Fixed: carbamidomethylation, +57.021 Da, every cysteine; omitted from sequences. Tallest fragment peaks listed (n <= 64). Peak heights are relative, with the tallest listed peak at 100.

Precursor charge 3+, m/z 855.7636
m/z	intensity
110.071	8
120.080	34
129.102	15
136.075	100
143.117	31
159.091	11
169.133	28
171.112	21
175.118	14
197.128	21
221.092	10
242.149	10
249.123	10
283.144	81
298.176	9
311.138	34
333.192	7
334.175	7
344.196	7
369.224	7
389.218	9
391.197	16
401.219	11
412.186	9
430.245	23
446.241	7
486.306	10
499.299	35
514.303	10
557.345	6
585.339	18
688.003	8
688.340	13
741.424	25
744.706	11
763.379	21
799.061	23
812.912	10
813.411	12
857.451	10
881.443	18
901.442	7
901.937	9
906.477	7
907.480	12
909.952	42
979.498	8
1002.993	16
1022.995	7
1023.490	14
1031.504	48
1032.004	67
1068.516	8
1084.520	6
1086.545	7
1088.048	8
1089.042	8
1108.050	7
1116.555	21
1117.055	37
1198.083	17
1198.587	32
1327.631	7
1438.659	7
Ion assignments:
y1 +R 175.118
y4 +PIN 499.299
y6 +LE 741.424
y12++ 763.379
y13++ +V 812.912
y14++ +H 881.443
y15++ +G 909.952
y16++ +W 1002.993
y17++ +G 1031.504
y18++ +L 1088.048
y19++ +G 1116.555
y19+++ 744.706
y20++ +Y 1198.083
y20+++ 799.061
b2 +AV 171.112
b3 +Y 334.175
b4 +G 391.197
y15-NH3++ 901.442
y17-NH3++ 1022.995
y19-NH3++ 1108.050
a2 143.117
int. YG 221.092
imm H 110.071
imm F 120.080
imm Y 136.075
imm W 159.091
y13++ iso1 813.411
y15-NH3++ iso1 901.937
y17-NH3++ iso1 1023.490
y17++ iso1 1032.004
y19++ iso1 1117.055
y20++ iso1 1198.587
Suggested sequence: AVYGLGWGHVFNHRDDLEPINR, probability 0.99
Mods: none | Theoretical neutral mass: 2564.2673 Da | Backbone bonds with an ion: 12 of 21 | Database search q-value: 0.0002 | Precursor neutral mass: 2564.269 Da | Peptide ends: one end was not made by the enzyme

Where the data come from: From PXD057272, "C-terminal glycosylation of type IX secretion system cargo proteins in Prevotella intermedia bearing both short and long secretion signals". The sample is from Prevotella intermedia ATCC 25611 = DSM 20706. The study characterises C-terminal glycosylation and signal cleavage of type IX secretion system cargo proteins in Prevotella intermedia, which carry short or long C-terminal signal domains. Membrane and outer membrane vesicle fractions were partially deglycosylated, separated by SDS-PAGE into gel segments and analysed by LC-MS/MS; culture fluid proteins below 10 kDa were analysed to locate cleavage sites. Sample details: strain: ATCC 25611; medium: brain-heart infusion and tryptic soy broth with hemin, vitamin K and cysteine; time: 24 h growth. Enzymatic digestion was performed using trypsin. These spectra were measured on Orbitrap Fusion Lumos.